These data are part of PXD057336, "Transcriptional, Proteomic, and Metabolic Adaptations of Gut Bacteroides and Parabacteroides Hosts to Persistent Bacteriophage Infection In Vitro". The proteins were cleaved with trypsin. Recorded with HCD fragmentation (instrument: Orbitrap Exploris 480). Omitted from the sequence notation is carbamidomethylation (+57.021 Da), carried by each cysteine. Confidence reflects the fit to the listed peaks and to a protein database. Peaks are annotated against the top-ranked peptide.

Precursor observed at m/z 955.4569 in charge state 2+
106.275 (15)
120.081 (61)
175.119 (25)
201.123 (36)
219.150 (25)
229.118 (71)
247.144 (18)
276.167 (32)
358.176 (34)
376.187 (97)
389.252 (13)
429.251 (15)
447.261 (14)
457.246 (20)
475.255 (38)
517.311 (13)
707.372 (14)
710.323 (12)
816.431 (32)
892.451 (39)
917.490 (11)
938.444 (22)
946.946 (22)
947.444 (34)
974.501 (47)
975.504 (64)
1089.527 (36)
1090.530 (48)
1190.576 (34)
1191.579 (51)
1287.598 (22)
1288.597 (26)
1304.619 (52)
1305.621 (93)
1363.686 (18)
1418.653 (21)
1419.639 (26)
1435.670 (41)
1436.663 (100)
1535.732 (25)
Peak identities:
175.119,y1+ +R
276.167,y2+ +T
389.252,y3+ +I
517.311,y4+ +Q
816.431,y7+ +GNQ
974.501,y9+ +GT
1089.527,y10+ +D
1190.576,y11+ +T
1304.619,y12+ +N
1435.670,y13+ +M
229.118,b2+ +EV
376.187,b3+ +F
475.255,b4+ +V
1287.598,y12-NH3+
358.176,b3-H2O+
457.246,b4-H2O+
201.123,a2+
447.261,a4+
946.946,prec-NH3++
219.150,int(VF-CO)
247.144,int(VF)
120.081,imm. F
947.444,prec-NH3++ isotope
1090.530,y10+ isotope
1288.597,y12-NH3+ isotope
Candidate sequences:
* EVFVMNTDGTGNQQITR (99%)
Modified residues: none; Molecular formula: C79H128N24O29S; Calculated monoisotopic mass: 1908.9000 Da; Explained intensity: 63%; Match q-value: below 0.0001; Observed mass: 1908.899 Da